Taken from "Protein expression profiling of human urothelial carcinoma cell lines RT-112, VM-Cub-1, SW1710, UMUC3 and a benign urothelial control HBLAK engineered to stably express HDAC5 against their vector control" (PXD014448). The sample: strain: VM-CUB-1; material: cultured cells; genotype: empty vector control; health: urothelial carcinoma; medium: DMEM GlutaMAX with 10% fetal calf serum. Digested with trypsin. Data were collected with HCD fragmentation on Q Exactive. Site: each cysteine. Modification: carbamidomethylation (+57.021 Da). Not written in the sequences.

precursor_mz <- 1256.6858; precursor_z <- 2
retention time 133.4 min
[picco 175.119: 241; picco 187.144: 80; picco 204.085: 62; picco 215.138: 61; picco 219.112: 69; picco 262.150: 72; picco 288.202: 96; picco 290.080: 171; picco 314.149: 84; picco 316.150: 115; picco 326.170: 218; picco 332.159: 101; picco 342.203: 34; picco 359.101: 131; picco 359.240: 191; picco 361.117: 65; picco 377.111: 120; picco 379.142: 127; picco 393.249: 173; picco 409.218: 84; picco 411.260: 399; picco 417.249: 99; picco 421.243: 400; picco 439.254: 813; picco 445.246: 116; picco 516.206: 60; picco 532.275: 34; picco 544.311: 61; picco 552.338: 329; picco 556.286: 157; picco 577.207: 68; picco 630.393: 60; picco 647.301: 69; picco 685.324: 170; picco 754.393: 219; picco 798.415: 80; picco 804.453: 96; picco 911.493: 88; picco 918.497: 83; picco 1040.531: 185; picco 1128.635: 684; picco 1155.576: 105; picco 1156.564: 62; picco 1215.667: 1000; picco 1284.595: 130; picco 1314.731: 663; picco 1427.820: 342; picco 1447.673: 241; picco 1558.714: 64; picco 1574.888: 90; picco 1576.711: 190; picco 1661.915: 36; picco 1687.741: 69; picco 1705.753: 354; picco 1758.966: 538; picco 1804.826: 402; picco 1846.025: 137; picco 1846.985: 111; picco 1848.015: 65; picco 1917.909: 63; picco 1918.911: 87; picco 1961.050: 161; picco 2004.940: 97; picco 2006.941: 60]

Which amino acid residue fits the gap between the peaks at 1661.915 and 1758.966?
Measured gap 97.051 versus residue mass 97.053: a match to proline (P).

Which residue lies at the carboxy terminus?
Arginine, written R.

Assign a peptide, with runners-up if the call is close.
[Gln->pyro-Glu]-QITIIDSPSFIVSPLNSSSALALR
Confidence: 99%
Runners-up: none

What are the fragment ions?
ion	m/z
y1	175.119
int(IT-CO)	187.144
int(IT)	215.138
y2	288.202
int(PSF-H2O)	314.149
int(IDS)	316.150
b3	326.170
int(PSF)	332.159
int(IID)	342.203
y3	359.240
a4	411.260
b4-H2O	421.243
b4	439.254
int(PSFI)	445.246
int(PSFIV)	544.311
b5	552.338
y6	630.393
b7	754.393
y8	804.453
y9	918.497
y11	1128.635
y12	1215.667
y13	1314.731
y14	1427.820
y15	1574.888
y16	1661.915
y17	1758.966

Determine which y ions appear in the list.
y1, y2, y3, y6, y8, y9, y11, y12, y13, y14, y15, y16 and y17.

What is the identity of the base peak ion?
m/z 1215.667 is labelled y12, which refers to the last 12 residues (SPLNSSSALALR), charge 1+.

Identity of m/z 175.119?
m/z 175.119 = y1; the last residue (R), charge 1+.